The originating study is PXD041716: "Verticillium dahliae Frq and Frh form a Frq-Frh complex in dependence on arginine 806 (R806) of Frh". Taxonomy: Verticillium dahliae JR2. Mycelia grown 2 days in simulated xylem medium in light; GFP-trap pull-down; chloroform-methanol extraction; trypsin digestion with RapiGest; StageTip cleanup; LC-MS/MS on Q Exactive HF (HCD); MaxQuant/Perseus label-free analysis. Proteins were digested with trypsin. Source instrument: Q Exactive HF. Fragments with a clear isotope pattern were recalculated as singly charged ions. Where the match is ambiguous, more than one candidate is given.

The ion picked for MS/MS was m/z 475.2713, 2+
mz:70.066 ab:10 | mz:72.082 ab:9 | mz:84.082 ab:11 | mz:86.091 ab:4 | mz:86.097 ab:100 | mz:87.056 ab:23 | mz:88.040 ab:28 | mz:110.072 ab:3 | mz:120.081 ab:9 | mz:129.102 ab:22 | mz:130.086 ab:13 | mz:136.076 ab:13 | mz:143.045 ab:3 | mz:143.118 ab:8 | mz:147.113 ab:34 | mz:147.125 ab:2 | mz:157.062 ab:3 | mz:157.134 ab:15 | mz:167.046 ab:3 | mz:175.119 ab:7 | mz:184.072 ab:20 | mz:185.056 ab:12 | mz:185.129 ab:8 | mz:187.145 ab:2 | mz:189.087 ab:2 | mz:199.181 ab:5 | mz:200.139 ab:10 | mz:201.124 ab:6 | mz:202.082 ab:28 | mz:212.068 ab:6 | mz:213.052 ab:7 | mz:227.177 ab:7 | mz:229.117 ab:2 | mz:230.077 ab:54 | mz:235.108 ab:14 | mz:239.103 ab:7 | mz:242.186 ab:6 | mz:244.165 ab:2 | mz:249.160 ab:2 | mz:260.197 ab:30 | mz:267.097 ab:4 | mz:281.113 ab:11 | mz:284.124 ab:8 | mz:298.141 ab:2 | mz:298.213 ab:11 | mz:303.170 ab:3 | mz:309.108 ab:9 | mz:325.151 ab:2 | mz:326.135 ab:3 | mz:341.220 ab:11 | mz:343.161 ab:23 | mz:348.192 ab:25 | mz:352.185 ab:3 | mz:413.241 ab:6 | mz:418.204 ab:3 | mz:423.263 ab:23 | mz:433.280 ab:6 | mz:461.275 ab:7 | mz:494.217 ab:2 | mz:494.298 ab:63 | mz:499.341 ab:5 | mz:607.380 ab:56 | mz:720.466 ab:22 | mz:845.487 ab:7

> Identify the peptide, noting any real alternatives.
  NDLIAYLK [0.99]

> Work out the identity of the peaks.
mz,ion
86.097,imm(L/I)
494.298,y4
607.380,y5
230.077,b2
147.113,y1
260.197,y2
202.082,a2
88.040,imm(D)
348.192,int. IAY
87.056,a1
343.161,b3
423.263,y3
720.466,y6
129.102,y1-H2O
157.134,int. IA-CO
235.108,int. AY
130.086,y1-NH3
136.076,imm(Y)
84.082,imm(K-NH3)
298.213,int. LIA
185.129,int. IA
461.275,int. LIAY
227.177,int. LI
213.052,b2-NH3
413.241,int. DLIA
212.068,b2-H2O
201.124,int. DL-CO
242.186,y2-H2O
199.181,int. LI-CO
326.135,b3-NH3
325.151,b3-H2O
229.117,int. DL

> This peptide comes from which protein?
Cytochrome c (BJF96_g4246, A0A2J8FGF0), residues 95 to 102.

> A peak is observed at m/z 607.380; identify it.
The peak at m/z 607.380 is assigned to y5, which represents the last 5 residues (IAYLK), charge 1+.

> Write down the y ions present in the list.
y1, y2, y3, y4, y5 and y6.

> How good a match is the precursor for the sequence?
Compared with the calculated m/z (475.2713), the error amounts to 0.0 ppm.